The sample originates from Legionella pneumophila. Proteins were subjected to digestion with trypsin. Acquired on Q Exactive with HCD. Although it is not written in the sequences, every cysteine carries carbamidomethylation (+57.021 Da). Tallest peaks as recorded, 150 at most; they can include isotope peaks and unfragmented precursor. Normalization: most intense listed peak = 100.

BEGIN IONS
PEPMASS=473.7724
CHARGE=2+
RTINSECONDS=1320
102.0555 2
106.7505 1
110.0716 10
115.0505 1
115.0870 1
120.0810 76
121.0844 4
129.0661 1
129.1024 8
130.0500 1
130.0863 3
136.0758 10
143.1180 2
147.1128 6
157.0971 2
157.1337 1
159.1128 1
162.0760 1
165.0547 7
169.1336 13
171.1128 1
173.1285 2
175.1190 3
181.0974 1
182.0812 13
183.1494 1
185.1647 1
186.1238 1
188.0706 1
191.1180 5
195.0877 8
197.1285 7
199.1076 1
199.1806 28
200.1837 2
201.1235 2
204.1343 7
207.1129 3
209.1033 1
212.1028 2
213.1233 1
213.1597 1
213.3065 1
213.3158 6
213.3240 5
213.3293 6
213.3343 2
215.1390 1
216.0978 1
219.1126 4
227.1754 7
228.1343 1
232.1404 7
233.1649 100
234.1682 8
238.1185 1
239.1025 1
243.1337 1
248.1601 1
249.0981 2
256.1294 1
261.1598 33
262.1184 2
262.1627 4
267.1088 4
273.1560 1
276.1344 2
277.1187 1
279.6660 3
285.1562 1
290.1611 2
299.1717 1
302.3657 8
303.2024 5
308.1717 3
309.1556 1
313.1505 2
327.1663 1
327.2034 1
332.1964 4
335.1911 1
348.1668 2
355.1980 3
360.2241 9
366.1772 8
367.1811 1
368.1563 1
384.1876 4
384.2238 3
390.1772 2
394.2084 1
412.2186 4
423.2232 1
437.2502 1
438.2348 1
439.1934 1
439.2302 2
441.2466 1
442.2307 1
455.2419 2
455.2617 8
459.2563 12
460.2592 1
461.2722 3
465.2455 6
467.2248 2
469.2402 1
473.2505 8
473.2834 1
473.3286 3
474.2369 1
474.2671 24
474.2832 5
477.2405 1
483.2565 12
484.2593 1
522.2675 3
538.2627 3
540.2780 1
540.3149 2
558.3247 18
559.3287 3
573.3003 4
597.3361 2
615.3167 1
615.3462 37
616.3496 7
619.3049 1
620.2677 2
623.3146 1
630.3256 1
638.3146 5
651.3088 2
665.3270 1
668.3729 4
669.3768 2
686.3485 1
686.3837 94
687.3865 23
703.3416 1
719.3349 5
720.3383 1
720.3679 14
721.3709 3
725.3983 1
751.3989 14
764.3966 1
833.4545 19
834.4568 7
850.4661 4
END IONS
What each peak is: imm. F 120.0810 | imm. F isotope 121.0844 | internal AG 129.0661 | y1-H2O 129.1024 | y1-NH3 130.0863 | y1 147.1128 | internal GV 157.0971 | internal PT-CO 171.1128 | internal PT-H2O 181.0974 | y2-H2O 186.1238 | internal FA-CO 191.1180 | internal PT 199.1076 | y2 204.1343 | internal FA 219.1126 | a2 233.1649 | a2 isotope 234.1682 | internal GPT-H2O 238.1185 | internal GPT 256.1294 | b2 261.1598 | b2 isotope 262.1627 | internal FAG 276.1344 | y6^2+ 279.6660 | y7-H2O^2+ 299.1717 | y3 303.2024 | internal GPTG 313.1505 | internal AGPT 327.1663 | b3 332.1964 | internal PTGV 355.1980 | y4 360.2241 | internal PTGVG 412.2186 | y5 461.2722 | y6-H2O 540.3149 | y6 558.3247 | y6 isotope 559.3287 | y7-H2O 597.3361 | y7 615.3462 | y7 isotope 616.3496 | y8-H2O 668.3729 | y8-H2O isotope 669.3768 | y8 686.3837 | y8 isotope 687.3865 | b8-H2O 725.3983 | y9 833.4545 | y9 isotope 834.4568
First choice: LFAGPTGVGK (confident)
Calculated mass: 945.5284 Da; Precursor error: +2.0 ppm; Explained intensity: 58%; From protein: ATP-dependent Clp protease ATP-binding subunit ClpA (clpA, A0AAN5Q503); Precursor neutral mass: 945.530 Da; Specificity: one end was not made by the enzyme